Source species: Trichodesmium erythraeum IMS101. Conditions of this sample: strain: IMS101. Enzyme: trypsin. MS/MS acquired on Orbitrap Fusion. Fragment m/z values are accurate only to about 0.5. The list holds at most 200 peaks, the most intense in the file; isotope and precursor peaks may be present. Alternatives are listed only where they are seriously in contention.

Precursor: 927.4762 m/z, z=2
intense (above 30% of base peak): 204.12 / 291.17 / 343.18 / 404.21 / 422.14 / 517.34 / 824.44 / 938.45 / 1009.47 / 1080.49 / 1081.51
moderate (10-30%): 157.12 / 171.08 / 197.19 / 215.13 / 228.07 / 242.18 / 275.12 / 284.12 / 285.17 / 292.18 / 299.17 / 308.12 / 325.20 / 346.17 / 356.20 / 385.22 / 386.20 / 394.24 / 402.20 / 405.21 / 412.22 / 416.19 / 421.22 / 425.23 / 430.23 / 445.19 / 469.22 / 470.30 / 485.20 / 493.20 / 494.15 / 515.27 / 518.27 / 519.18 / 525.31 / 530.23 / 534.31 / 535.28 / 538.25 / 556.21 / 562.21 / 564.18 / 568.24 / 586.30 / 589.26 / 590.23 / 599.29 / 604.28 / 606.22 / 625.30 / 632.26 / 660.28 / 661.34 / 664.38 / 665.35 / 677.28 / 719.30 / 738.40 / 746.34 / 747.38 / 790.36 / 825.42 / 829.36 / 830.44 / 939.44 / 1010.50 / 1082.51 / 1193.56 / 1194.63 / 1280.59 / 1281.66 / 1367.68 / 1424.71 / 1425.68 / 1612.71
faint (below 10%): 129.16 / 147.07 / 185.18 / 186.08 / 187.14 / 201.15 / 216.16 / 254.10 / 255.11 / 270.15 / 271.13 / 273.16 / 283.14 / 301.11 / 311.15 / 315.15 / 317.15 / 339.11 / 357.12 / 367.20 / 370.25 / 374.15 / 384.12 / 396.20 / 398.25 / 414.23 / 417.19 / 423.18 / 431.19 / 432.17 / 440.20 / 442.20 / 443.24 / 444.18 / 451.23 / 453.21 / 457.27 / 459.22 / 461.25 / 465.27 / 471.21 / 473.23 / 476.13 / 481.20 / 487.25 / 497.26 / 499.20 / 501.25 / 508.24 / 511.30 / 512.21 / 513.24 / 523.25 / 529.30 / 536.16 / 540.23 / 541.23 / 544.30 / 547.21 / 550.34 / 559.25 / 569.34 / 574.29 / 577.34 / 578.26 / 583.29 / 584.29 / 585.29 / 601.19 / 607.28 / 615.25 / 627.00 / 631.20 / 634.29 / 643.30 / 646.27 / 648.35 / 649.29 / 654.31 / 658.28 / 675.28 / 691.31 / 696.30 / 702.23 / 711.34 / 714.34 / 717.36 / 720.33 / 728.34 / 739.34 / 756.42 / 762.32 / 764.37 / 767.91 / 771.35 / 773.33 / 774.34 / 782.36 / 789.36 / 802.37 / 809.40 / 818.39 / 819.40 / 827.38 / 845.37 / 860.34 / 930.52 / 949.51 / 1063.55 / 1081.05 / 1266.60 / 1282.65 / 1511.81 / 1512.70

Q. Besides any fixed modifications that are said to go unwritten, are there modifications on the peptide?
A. Yes, it is modified: carbamidomethylation on C13.

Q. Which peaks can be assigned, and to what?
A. 129.16 b2+ or y1-H2O+ | 147.07 y1+ | 186.08 y2-H2O+ | 204.12 y2+ | 242.18 b3+ | 273.16 y3-H2O+ | 291.17 y3+ | 315.15 a4+ | 325.20 b4-H2O+ | 343.18 b4+ | 386.20 y4-H2O+ | 402.20 a5+ | 404.21 y4+ | 405.21 y4+ isotope | 412.22 b5-H2O+ | 430.23 b5+ | 459.22 a6+ | 469.22 b6-H2O+ | 487.25 b6+ | 517.34 y5+ | 518.27 y5+ isotope | 556.21 b7-H2O+ | 574.29 b7+ | 643.30 b8-H2O+ | 661.34 b8+ | 664.38 y6+ | 665.35 y6+ isotope | 756.42 b9-H2O+ or y15++ | 774.34 b9+ | 824.44 y7+ | 825.42 y7+ isotope | 827.38 b10-H2O+ | 845.37 b10+ | 938.45 y8+ | 939.44 y8+ isotope | 1009.47 y9+ | 1010.50 y9+ isotope | 1063.55 y10-NH3+ | 1080.49 y10+ | 1193.56 y11+ | 1194.63 y11+ isotope | 1280.59 y12+ | 1281.66 y12+ isotope | 1367.68 y13+ | 1424.71 y14+ | 1425.68 y14+ isotope | 1511.81 y15+ | 1512.70 y15+ isotope | 1612.71 y16+

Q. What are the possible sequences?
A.
1. GAITSGSSLAANC(cam)FIISGK [99%]

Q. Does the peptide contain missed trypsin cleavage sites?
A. No.